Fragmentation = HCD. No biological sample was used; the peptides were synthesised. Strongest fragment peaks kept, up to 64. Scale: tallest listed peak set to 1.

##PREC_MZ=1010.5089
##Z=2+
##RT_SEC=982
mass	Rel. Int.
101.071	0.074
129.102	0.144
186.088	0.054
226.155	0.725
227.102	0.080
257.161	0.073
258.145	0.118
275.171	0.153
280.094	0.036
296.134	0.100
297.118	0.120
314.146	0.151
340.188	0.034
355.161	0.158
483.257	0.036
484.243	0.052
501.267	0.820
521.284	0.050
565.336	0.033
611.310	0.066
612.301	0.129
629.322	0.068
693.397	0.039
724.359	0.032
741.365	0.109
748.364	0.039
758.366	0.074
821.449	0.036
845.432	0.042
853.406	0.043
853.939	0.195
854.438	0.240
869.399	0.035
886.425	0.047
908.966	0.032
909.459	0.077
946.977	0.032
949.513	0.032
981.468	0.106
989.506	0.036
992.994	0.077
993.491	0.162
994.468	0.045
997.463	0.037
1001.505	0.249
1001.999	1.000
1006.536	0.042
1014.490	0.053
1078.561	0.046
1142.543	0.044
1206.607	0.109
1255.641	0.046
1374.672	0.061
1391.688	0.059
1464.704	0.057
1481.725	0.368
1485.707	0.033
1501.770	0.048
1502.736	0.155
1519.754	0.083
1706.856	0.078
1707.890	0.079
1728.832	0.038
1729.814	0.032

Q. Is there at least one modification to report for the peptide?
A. No modifications to list.

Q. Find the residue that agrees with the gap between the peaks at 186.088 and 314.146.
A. Spacing 128.058 -> glutamine (Q), residue mass 128.059.

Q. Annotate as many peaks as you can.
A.
mz,ion
275.171,y2
501.267,y4
629.322,y5
758.366,y6
886.425,y7
1014.490,y8
1142.543,y9
1255.641,y10
1481.725,y12
741.365,y12^2
1706.856,y14
853.939,y14^2
186.088,b2
314.146,b3
1006.536,b9
1391.688,b12
1519.754,b13
129.102,y1-H2O
257.161,y2-H2O
258.145,y2-NH3
483.257,y4-H2O
484.243,y4-NH3
611.310,y5-H2O
612.301,y5-NH3
869.399,y7-NH3
997.463,y8-NH3
1464.704,y12-NH3
845.432,y14-NH3^2
908.966,y15-H2O^2
909.459,y15-NH3^2
296.134,b3-H2O
297.118,b3-NH3
521.284,b5-H2O
748.364,b7-NH3
989.506,b9-NH3
1374.672,b12-NH3
1502.736,b13-NH3
1728.832,b15-NH3
101.071,a1
1001.505,prec-H2O^2
1001.999,prec-NH3^2
226.155,int(PK)
227.102,int(PE)
340.188,int(PEL)
355.161,int(EQP)
565.336,int(PKPEL)
693.397,int(PKPELQ)
724.359,int(PELQQQ)
854.438,y14^2 isotope

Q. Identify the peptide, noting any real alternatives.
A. QGQPKPELQQQEQPEQK [confident, 99%]

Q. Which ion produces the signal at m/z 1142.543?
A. Assignment for m/z 1142.543: y9, i.e. the last 9 residues (QQQEQPEQK), charge 1+.